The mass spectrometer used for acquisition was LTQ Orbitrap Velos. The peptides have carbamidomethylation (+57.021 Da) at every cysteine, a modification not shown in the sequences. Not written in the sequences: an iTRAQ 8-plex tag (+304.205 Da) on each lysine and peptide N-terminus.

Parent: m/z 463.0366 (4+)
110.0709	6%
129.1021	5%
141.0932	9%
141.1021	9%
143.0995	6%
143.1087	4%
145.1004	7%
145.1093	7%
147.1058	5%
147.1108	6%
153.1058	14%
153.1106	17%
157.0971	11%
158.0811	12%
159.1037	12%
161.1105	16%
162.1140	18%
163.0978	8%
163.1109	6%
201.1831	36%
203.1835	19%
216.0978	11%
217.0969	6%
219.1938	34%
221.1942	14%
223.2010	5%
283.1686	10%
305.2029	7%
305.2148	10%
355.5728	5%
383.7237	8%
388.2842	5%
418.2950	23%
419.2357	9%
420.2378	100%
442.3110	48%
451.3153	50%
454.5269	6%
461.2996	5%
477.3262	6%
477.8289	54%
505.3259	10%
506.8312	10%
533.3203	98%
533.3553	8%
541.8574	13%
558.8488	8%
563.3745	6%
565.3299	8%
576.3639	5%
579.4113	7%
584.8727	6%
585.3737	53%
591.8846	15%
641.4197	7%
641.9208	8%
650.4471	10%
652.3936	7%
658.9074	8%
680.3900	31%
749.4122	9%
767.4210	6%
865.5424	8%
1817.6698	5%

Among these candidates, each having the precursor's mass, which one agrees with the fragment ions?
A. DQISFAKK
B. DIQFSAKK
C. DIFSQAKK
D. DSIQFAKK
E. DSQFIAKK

C, which is DIFSQAKK. The b and y ions that match come to 4 for A, 6 for B, 10 for C, 4 for D and 4 for E.

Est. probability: 0.99
Interpreted peaks: int. SQ 216.0978; tag ion 305.2148; b(1) 420.2378; y(2)^2 442.3110; y(1) 451.3153; y(3)^2 477.8289; a(2) 505.3259; b(2) 533.3203; y(4)^2 541.8574; y(5)-H2O^2 576.3639; y(5)^2 585.3737; a(3) 652.3936; y(6)^2 658.9074; b(3) 680.3900; b(4)-H2O 749.4122; b(4) 767.4210